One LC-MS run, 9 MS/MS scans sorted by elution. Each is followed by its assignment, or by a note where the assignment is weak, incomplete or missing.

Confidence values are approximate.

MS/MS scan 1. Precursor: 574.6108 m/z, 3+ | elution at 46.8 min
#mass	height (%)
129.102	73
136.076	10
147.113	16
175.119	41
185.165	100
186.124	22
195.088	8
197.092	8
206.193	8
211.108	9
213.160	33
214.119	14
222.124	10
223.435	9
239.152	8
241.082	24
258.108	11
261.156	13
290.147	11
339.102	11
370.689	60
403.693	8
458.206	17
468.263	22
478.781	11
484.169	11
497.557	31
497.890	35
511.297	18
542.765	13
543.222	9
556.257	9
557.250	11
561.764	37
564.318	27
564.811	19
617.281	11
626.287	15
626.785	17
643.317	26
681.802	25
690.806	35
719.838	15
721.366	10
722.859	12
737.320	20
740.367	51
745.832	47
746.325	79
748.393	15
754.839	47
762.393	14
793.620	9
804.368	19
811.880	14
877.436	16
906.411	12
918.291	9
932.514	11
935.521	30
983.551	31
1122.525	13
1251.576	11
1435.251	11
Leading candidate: IVQEEGGMEQTTKDR isolated at M+1, probability 99%
Modified residues: none; Calculated monoisotopic mass: 1719.8098 Da; Matched intensity: 41%; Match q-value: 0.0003; Neutral mass: 1720.811 Da (M+1 peak)
Explained peaks: y1 (175.12); y2 (290.15); y6 (748.39); y7 (877.44); y10 (1122.53); y10^2 (561.76); y11 (1251.58); y11^2 (626.29); y12^2 (690.81); y13^2 (754.84); y14^2 (804.37); b2 (213.16); y11-H2O^2 (617.28); y12-H2O^2 (681.80); y13-H2O^2 (745.83); y13-NH3^2 (746.33); a2 (185.17); y11^2 13C (626.79)

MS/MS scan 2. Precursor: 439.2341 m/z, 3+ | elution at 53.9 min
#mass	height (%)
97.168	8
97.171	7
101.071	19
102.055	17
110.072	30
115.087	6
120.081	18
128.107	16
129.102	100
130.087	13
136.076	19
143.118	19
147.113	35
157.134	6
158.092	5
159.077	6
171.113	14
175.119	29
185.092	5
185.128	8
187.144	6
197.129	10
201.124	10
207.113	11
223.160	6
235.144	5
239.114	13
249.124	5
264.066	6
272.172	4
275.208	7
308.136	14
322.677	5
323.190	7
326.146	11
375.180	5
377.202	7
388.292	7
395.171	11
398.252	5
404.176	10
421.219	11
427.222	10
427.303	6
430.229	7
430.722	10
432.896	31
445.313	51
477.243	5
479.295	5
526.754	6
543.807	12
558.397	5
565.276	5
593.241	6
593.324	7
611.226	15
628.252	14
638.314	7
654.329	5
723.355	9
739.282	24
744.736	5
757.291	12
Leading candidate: EC[+125.0477]RDQIGLKK isolated at M+1, probability 99%
Modified residues: N-ethylmaleimide on C2; Calculated monoisotopic mass: 1313.6762 Da; Matched intensity: 46%; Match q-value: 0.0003; Neutral mass: 1314.680 Da (M+1 peak)
Explained peaks: y1 (147.11); y2 (275.21); y3 (388.29); y4 (445.31); y4^2 (223.16); y5 (558.40); y8^2 (479.30); y9^2 (593.32); b5 (757.29); y1-H2O (129.10); y1-NH3 (130.09); y4-H2O (427.30); b4-H2O (611.23); b5-H2O (739.28); a1 (102.06); precursor-H2O^3 (432.90); int(C[+125.0477]RDQ) (628.25); imm. Q (101.07)

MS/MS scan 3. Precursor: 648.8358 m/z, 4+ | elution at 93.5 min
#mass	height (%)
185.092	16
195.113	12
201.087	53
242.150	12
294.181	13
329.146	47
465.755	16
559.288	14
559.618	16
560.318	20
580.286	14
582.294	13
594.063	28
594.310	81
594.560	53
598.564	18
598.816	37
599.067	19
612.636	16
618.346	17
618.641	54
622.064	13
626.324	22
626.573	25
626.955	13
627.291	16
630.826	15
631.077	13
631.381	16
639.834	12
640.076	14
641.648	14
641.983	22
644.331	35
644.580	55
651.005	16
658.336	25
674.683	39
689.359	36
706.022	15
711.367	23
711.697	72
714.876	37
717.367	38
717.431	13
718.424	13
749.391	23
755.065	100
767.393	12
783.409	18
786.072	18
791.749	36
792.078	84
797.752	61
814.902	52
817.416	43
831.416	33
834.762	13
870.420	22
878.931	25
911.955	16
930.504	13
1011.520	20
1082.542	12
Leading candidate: AEQLQAKEQHLQQELQEQREK isolated at M+1, probability 99%
Modified residues: none; Calculated monoisotopic mass: 2590.3099 Da; Matched intensity: 52%; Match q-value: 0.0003; Neutral mass: 2591.314 Da (M+1 peak)
Explained peaks: y4 (560.32); y5 (689.36); y6 (817.42); y7 (930.50); y7^2 (465.76); y9^2 (594.31); y10^2 (658.34); y11^2 (714.88); y12^2 (783.41); y14^2 (911.96); y15^3 (651.01); y16^2 (1011.52); y16^3 (674.68); y17^3 (717.37); y18^3 (755.07); y19^3 (797.75); y19^4 (598.56); y20^4 (630.83); b2 (201.09); b3 (329.15); b10^2 (582.29); b14^2 (831.42); precursor-NH3^4 (644.33); int(QL) (242.15); y19^4 13C (598.82); y19^4 13C2 (599.07); y20^4 13C (631.08); precursor-NH3^4 13C (644.58)

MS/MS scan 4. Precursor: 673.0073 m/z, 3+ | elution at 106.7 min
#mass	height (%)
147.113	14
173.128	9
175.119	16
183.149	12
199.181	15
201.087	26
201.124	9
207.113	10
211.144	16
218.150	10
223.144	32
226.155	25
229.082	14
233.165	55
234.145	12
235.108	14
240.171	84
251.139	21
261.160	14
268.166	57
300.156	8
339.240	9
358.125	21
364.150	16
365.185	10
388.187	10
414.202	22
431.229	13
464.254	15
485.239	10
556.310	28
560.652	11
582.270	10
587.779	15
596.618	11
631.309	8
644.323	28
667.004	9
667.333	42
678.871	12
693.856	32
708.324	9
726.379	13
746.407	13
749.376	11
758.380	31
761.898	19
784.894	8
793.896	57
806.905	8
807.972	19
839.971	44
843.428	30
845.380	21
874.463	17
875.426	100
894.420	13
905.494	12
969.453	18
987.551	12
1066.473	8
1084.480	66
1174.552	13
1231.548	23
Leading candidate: [+26.0157]-QLYAEVISNKHEDVM[+15.9949]AK, probability 80% or another sequence or form, probability 20%
Neutral mass: 2016.000 Da
Explained peaks: y1 (147.11); y2 (218.15); y3 (365.19); y4 (464.25); y6 (708.32); y7 (845.38); y10 (1174.55); y10^2 (587.78); y11^2 (644.32); y12^2 (693.86); y13^2 (758.38); y14^2 (793.90); y15^2 (875.43); b2 (268.17); b3 (431.23); b5 (631.31); y2-NH3 (201.12); y13-CH4SO^2 (726.38); y13-H2O^2 (749.38); y14-CH4SO^2 (761.90); y14-H2O^2 (784.89); y15-CH4SO^2 (843.43); b2-NH3 (251.14); b3-NH3 (414.20); b4-NH3 (485.24); a2 (240.17); precursor-H2O^3 (667.00); precursor-NH3^3 (667.33); int(AE) (201.09); int(YA-CO) (207.11); int(YA) (235.11); int(AEV) (300.16); int(YAE) (364.15)

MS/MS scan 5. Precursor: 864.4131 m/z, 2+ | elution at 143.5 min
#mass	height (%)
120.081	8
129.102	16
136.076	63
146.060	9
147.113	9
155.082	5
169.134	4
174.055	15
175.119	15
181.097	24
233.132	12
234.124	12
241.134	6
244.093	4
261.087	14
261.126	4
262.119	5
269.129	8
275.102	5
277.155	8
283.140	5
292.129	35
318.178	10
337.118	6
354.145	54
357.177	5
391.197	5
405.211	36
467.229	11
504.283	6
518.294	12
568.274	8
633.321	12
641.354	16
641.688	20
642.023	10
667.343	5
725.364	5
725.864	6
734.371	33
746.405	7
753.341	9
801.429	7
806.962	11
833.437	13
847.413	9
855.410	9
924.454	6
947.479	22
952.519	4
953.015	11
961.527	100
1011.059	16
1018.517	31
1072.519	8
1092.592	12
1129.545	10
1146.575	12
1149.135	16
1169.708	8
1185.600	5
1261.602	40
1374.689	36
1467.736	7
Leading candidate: YW[+3.9949]LDQANSLDLSGNK, probability 90%
Modified residues: oxidation to kynurenine on W2; Calculated monoisotopic mass: 1726.8162 Da; Matched intensity: 43%; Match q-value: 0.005; Neutral mass: 1726.812 Da
Explained peaks: y1 (147.11); y3 (318.18); y4 (405.21); y5 (518.29); y6 (633.32); y7 (746.41); y8 (833.44); y9 (947.48); y10 (1018.52); y11 (1146.58); y12 (1261.60); y13 (1374.69); b2 (354.15); b3 (467.23); y1-H2O (129.10); y11-NH3 (1129.55); precursor-H2O^2 (855.41); int(DQ) (244.09); int(LDQ) (357.18); imm. Y (136.08)

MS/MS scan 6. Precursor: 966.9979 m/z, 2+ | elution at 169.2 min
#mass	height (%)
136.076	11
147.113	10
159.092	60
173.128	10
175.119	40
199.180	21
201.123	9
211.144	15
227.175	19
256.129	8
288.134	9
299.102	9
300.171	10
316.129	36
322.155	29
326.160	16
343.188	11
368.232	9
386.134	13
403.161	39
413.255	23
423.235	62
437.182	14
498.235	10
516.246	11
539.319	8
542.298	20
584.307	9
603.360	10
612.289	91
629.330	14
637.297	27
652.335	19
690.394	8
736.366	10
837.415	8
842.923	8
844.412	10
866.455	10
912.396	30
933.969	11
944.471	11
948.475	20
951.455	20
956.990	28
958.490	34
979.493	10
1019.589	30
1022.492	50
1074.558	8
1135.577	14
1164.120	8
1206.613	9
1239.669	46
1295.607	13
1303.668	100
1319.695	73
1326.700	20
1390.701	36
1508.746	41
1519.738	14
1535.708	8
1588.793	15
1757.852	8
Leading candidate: IIWESPAIANTVTVDM[+15.9949]R isolated at M+1, probability 99%
Modified residues: oxidation on M16; Calculated monoisotopic mass: 1930.9822 Da; Matched intensity: 51%; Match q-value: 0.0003; Neutral mass: 1931.981 Da (M+1 peak)
Explained peaks: y1 (175.12); y2 (322.16); y3 (437.18); y5 (637.30); y6 (736.37); y7 (837.42); y8 (951.46); y9 (1022.49); y10 (1135.58); y11 (1206.61); y12 (1303.67); y12^2 (652.34); y13 (1390.70); y14 (1519.74); b2 (227.18); b3 (413.26); b4 (542.30); b5 (629.33); y9-CH4SO (958.49); y12-CH4SO (1239.67); y13-CH4SO (1326.70); y15-H2O^2 (844.41); a2 (199.18); int(SPA) (256.13); int(WES) (403.16); int(IWES) (516.25); imm. W (159.09)

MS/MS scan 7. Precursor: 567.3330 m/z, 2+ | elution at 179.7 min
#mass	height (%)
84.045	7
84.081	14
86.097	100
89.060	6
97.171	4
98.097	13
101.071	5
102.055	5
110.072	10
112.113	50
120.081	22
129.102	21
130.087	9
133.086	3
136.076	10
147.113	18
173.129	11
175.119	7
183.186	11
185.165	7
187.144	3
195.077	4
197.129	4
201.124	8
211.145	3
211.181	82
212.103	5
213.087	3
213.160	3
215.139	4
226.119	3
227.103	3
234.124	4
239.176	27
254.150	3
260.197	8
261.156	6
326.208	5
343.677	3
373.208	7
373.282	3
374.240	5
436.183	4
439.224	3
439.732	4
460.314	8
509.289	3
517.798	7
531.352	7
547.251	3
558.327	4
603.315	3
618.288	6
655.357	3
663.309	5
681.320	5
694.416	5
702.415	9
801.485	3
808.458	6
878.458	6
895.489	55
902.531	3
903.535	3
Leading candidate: [+26.0157]-VLSNYASIIK, probability 75% or another sequence or form, probability 25%
Neutral mass: 1132.651 Da
Explained peaks: y1 (147.11); y2 (260.20); y3 (373.28); y4 (460.31); y5 (531.35); y6 (694.42); y7 (808.46); y8 (895.49); b2 (239.18); b3 (326.21); b5 (603.32); y1-H2O (129.10); y1-NH3 (130.09); y8-NH3 (878.46); y8-NH3^2 (439.73); a1 (98.10); a2 (211.18); precursor-H2O^2 (558.33); int(LS-CO) (173.13); int(LS) (201.12); int(SNYA) (436.18); imm. K-NH3 (84.08); imm. L/I (86.10); imm. Y (136.08)

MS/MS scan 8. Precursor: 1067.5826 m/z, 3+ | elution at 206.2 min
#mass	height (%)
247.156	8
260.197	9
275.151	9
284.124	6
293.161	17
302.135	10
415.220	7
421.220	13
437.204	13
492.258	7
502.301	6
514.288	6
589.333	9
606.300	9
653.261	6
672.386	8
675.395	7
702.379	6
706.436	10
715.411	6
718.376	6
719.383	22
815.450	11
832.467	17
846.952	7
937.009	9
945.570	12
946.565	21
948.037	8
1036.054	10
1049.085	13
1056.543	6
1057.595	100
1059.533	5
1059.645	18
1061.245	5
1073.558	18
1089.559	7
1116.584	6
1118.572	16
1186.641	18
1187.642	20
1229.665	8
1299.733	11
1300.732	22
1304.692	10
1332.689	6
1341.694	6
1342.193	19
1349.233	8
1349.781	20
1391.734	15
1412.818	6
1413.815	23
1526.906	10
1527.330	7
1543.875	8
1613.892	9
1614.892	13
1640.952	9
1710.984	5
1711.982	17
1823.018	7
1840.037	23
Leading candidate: LISELGRDTTFAPPLESTVRDTILAQNLK isolated at M+2, probability 60% or another sequence or form, probability 40%
Neutral mass: 3199.726 Da (M+2 peak)
Explained peaks: y2 (260.20); y4 (502.30); y17^2 (948.04); b12 (1304.69); b25^2 (1349.23); precursor-NH3^3 (1061.25)

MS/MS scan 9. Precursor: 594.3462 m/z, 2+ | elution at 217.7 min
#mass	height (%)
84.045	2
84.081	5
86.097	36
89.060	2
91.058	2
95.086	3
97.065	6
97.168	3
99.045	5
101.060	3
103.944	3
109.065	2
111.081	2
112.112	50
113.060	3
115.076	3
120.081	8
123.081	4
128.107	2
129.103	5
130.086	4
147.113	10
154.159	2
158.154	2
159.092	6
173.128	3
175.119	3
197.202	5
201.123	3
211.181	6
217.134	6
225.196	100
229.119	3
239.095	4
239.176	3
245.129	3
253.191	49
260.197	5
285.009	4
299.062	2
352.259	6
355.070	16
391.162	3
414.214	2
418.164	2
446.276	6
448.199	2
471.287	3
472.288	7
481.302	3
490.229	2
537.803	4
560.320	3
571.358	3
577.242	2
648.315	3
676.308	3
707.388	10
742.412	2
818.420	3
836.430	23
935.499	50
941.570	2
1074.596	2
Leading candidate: no confident match
Neutral mass: 1186.678 Da

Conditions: The sample material stems from Drosophila melanogaster. Recorded for this sample: strain: S2R+; material: cells; genotype: control knockdown (lacZ dsRNA). Proteolytic enzyme: trypsin. Spectra from Q Exactive Plus, fragmentation method HCD.